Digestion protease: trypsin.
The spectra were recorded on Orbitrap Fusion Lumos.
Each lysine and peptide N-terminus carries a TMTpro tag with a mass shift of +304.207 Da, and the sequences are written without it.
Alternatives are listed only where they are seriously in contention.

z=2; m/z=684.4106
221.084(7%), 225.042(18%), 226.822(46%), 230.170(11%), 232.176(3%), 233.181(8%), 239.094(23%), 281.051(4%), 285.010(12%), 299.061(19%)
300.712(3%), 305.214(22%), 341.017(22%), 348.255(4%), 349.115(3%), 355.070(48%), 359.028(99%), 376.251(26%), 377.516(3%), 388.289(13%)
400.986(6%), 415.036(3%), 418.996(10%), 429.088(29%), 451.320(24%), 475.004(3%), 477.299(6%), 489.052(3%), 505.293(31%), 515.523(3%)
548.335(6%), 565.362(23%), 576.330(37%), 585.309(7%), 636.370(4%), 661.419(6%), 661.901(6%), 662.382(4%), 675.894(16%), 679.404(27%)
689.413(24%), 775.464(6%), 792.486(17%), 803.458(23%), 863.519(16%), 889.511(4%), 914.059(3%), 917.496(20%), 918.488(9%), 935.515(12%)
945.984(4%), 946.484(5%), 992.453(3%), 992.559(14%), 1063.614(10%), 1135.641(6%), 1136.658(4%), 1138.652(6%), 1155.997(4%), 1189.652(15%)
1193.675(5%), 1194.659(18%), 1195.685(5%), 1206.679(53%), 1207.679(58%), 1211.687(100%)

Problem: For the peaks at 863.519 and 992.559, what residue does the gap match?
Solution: The two peaks differ by 129.040; this matches glutamate (E), residue mass 129.043.

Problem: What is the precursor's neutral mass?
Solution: With 1.00728 as the proton mass, (m/z − 1.00728) × 2 = 1366.807 Da.

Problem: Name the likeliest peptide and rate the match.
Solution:
1. AEALNNK 99%

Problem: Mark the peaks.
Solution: [(451.32, "y1 +K"), (565.36, "y2 +N"), (679.40, "y3 +N"), (792.49, "y4 +L"), (863.52, "y5 +A"), (992.56, "y6 +E"), (376.25, "b1 +A"), (505.29, "b2 +E"), (576.33, "b3 +A"), (689.41, "b4 +L"), (803.46, "b5 +N"), (917.50, "b6 +N"), (662.38, "y3-NH3"), (775.46, "y4-NH3"), (348.26, "a1"), (477.30, "a2"), (548.34, "a3"), (661.42, "a4"), (889.51, "a6"), (675.89, "parent-NH3++"), (305.21, "intact tag")]

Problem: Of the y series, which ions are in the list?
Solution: y1, y2, y3, y4, y5 and y6.